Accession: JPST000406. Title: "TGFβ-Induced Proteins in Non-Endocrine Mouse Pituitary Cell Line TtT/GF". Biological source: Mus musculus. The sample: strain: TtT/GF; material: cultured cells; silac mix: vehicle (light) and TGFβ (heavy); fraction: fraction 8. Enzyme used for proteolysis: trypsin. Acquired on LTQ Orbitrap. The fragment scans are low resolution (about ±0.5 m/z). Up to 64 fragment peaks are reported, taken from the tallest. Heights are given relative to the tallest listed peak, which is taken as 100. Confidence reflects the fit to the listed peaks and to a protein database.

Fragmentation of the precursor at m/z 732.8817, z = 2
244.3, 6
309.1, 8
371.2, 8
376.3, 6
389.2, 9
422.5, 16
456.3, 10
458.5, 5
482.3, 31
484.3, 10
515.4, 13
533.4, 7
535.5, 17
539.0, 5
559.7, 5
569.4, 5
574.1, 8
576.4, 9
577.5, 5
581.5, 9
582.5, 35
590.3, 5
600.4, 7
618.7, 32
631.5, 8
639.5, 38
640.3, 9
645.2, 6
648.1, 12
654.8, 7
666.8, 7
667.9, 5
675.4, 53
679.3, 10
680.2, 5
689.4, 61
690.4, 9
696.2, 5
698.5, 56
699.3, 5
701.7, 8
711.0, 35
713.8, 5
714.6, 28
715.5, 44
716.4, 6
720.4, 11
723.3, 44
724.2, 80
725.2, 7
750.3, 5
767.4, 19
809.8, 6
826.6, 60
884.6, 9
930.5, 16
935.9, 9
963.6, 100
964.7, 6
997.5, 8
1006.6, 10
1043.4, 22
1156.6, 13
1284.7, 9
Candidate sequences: {"DADSIHQYLLQR(+6)": 0.99}
Modifications: a heavy SILAC label on R12 | Cleavages seen: 10 of 11 | Taxon: Mus musculus | Measured neutral mass: 1463.749 Da | Stretches of unproven order: A2-D3
Peaks accounted for: 309.1 [y2], 371.2 [b4-H2O], 389.2 [b4], 422.5 [y3], 482.3 [y7²⁺], 484.3 [b5-H2O], 535.5 [y4], 539.0 [y8²⁺], 582.5 [y9²⁺], 639.5 [b6], 675.4 [y11²⁺], 698.5 [y5], 699.3 [y5 isotope], 724.2 [prec-H2O²⁺], 750.3 [b7-NH3], 767.4 [b7], 826.6 [y6], 930.5 [b8], 963.6 [y7], 964.7 [y7 isotope], 1043.4 [b9], 1156.6 [b10], 1284.7 [b11]